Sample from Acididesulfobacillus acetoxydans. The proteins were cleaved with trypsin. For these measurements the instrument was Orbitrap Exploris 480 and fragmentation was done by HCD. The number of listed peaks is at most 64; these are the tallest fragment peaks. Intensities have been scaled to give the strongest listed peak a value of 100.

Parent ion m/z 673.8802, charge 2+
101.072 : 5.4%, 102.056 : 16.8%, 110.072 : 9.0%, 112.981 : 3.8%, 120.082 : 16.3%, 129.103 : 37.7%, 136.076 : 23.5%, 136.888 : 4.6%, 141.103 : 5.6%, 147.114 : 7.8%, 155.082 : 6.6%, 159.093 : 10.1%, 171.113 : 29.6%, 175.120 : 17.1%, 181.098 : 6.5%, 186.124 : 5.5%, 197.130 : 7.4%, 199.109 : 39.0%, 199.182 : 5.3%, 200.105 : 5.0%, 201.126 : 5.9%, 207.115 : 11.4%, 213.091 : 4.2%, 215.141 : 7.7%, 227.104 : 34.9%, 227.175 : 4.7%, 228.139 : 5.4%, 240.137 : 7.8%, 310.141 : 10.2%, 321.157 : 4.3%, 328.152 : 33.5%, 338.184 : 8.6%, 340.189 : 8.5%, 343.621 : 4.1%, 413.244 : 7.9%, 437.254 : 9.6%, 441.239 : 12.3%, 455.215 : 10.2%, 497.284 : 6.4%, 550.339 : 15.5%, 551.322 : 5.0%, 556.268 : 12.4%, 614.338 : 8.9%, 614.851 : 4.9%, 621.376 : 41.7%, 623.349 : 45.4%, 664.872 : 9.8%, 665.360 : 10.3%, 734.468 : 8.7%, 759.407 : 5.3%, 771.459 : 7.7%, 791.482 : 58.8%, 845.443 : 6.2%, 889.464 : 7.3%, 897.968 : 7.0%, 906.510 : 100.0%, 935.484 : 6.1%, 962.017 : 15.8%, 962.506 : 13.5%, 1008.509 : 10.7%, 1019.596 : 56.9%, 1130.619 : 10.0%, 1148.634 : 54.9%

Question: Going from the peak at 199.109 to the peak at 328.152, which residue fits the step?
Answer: The distance between the peaks is 129.043, which fits the residue mass of glutamate (E), 129.043.

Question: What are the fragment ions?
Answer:
102.056,imm. E
136.076,imm. Y
171.113,a2
175.120,y1
181.098,b2-H2O
199.109,b2
227.104,PE internal
310.141,b3-H2O
321.157,y2-NH3
328.152,b3
338.184,y2
340.189,PEL internal
413.244,a4
437.254,y3
441.239,b4
455.215,PELD internal
550.339,y4
556.268,b5
614.338,y11-H2O^2
621.376,y5
623.349,y11^2
664.872,parent-H2O^2
665.360,parent-NH3^2
734.468,y6
791.482,y7
906.510,y8
1019.596,y9
1130.619,y10-H2O
1148.634,y10

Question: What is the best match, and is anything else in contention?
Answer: {"TPELDGLALVYR": "90%"}